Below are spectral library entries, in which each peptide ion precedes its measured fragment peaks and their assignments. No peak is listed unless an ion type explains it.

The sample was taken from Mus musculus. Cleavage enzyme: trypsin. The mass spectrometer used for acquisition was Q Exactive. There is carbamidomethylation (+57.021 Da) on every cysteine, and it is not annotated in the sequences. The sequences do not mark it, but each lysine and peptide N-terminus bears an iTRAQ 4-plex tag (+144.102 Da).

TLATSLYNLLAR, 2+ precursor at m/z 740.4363
136.076=20.84 [imm(Y)]
145.109=39.48 [cleaved tag]
158.092=8.58 [y1-NH3+]
175.119=53.02 [y1+]
218.161=48.43 [a1+]
246.156=86.00 [b1+]
278.113=13.54 [internal YN]
342.214=9.77 [y3-NH3+]
359.241=55.88 [b2+]
391.197=17.08 [internal LYN]
402.282=10.02 [a3+]
430.278=57.83 [b3+]
472.324=14.26 [y4+]
513.315=17.90 [b4-H2O+]
569.341=10.00 [y5-NH3+]
586.367=13.97 [y5+]
600.345=20.73 [b5-H2O+]
618.359=13.72 [b5+]
713.432=18.09 [b6-H2O+]
731.438=20.26 [b6+]
749.434=24.01 [y6+]
949.543=85.58 [y8+]
1008.550=21.15 [b8+]
1050.595=100.00 [y9+]
1121.632=97.10 [b9+]
1234.716=58.04 [b10+]
Certainty: 0.99

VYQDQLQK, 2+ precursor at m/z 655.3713
101.070=4.46 [imm(Q)]
136.076=11.74 [imm(Y)]
145.108=91.32 [cleaved tag]
216.182=33.76 [a1+]
244.092=14.17 [internal QD]
244.177=47.73 [b1+]
291.215=100.00 [y1+]
292.128=13.66 [internal YQ]
357.177=5.20 [internal DQL]
372.151=8.20 [internal QDQ]
401.263=22.52 [y2-H2O+]
402.246=46.91 [y2-NH3+]
407.156=8.60 [internal YQD]
407.240=14.19 [b2+]
419.273=47.22 [y2+]
507.306=8.87 [a3+]
532.357=36.67 [y3+]
535.217=6.36 [internal YQDQ]
535.299=22.17 [b3+]
633.303=4.84 [b4-NH3+]
643.390=34.62 [y4-NH3+]
646.367=4.14 [precursor-H2O++]
646.860=8.96 [precursor-NH3++]
650.327=46.44 [b4+]
660.416=36.59 [y4+]
750.392=5.79 [a5+]
758.419=4.19 [y5-NH3+]
775.444=36.16 [y5+]
778.385=30.71 [b5+]
885.493=8.14 [y6-H2O+]
886.476=20.21 [y6-NH3+]
891.466=12.78 [b6+]
903.501=21.74 [y6+]
1049.542=9.75 [y7-NH3+]
1066.564=58.17 [y7+]
Certainty: 0.99

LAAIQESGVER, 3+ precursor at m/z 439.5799
101.071=9.69 [imm(Q)]
102.055=5.34 [imm(E)]
129.102=5.15 [internal GV-CO]
145.108=71.28 [cleaved tag]
157.097=1.75 [internal GV]
158.093=4.97 [y1-NH3+]
175.119=26.39 [y1+]
201.123=2.24 [internal VE-CO]
226.119=3.28 [internal SGV-H2O]
229.118=2.27 [internal VE]
230.200=3.06 [a1+]
244.129=3.08 [internal SGV]
258.193=9.96 [b1+]
287.135=7.85 [y2-NH3+]
304.161=10.42 [y2+]
329.231=23.35 [b2+]
372.273=13.31 [a3+]
393.690=2.15 [y7-H2O++]
400.268=100.00 [b3+]
403.230=6.02 [y3+]
443.224=2.20 [y4-NH3+]
460.252=22.18 [y4+]
485.357=7.21 [a4+]
513.352=18.58 [b4+]
529.273=2.12 [y5-H2O+]
530.258=2.00 [y5-NH3+]
547.284=32.05 [y5+]
641.411=3.47 [b5+]
658.316=6.85 [y6-H2O+]
676.327=19.10 [y6+]
787.358=9.22 [y7-NH3+]
804.383=3.23 [y7+]
Certainty: 0.99

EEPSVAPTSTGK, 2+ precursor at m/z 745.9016
145.109=47.70 [cleaved tag]
167.081=7.36 [internal PS-H2O]
181.097=4.20 [internal PT-H2O]
185.092=8.94 [internal PS]
199.108=5.40 [internal PT]
246.156=38.66 [a1+]
266.150=10.68 [internal PSV-H2O]
274.152=56.89 [b1+]
274.187=42.49 [y1-NH3+]
284.161=8.81 [internal PSV]
291.215=78.30 [y1+]
348.236=51.56 [y2+]
355.198=7.40 [internal PSVA]
375.200=18.82 [a2+]
403.194=60.13 [b2+]
449.283=34.56 [y3+]
500.250=12.51 [b3+]
536.314=27.89 [y4+]
559.281=4.88 [a4+]
569.270=18.56 [b4-H2O+]
587.279=26.27 [b4+]
619.355=4.78 [y5-H2O+]
637.365=15.90 [y5+]
658.356=11.25 [a5+]
668.338=16.41 [b5-H2O+]
686.351=11.36 [b5+]
716.407=12.01 [y6-H2O+]
734.417=100.00 [y6+]
757.389=9.47 [b6+]
787.445=4.93 [y7-H2O+]
805.453=46.76 [y7+]
991.554=4.38 [y9+]
1088.610=19.66 [y10+]
Certainty: 0.99